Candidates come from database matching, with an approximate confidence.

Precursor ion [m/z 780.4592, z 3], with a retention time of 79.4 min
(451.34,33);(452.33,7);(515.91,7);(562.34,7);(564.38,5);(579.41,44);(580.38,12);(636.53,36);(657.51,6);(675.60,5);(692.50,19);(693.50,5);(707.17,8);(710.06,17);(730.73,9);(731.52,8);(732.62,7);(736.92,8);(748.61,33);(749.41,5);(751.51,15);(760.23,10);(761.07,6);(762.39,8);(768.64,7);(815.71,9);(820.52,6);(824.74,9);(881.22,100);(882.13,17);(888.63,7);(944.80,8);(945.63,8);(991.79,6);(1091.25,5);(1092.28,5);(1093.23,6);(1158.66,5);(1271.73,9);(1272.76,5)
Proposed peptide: (tmtpro)-LQQENLQIFTQLQK(tmtpro)
Assignment confidence: 99%
Runners-up: n/a
Modified residues: a TMTpro tag on the N-terminus and a TMTpro tag on K14
Theoretical neutral mass: 2338.3506 Da
Mass error: +2.2 ppm
Backbone bonds with an ion: 7 of 13
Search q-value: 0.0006
Observed mass: 2338.356 Da
Order taken from the database: L1-Q7
Fragment annotation: 451.34 y1, 452.33 y1+i, 562.34 y2-NH3, 579.41 y2, 580.38 y2+i, 636.53 b8(2+), 657.51 b3-NH3, 692.50 y3, 693.50 y3+i, 710.06 b9(2+), 751.51 b10-H2O(2+), 760.23 y10-H2O(2+) or b10(2+), 815.71 b11-H2O(2+), 820.52 y4, 824.74 b11(2+) or y11-H2O(2+), 881.22 b12(2+), 888.63 y12-H2O(2+), 1158.66 b7, 1271.73 b8, 1272.76 b8+i

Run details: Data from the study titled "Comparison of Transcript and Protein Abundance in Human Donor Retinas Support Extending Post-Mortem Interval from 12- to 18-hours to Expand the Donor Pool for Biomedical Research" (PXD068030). Organism: Homo sapiens. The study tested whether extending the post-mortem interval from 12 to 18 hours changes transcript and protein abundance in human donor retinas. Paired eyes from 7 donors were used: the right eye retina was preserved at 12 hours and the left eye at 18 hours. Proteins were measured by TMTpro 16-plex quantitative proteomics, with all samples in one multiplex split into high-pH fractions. Recorded for this sample: material: retina (macular punch inferior to fovea); mixed in multiplex: post-mortem interval 12 h and 18 h, 7 donors; fraction: high pH fraction 32% acetonitrile. Digestion was done with trypsin. Instrument: Orbitrap Eclipse (fragmentation by CID). Low-resolution MS/MS; allow 0.5 m/z on fragment masses.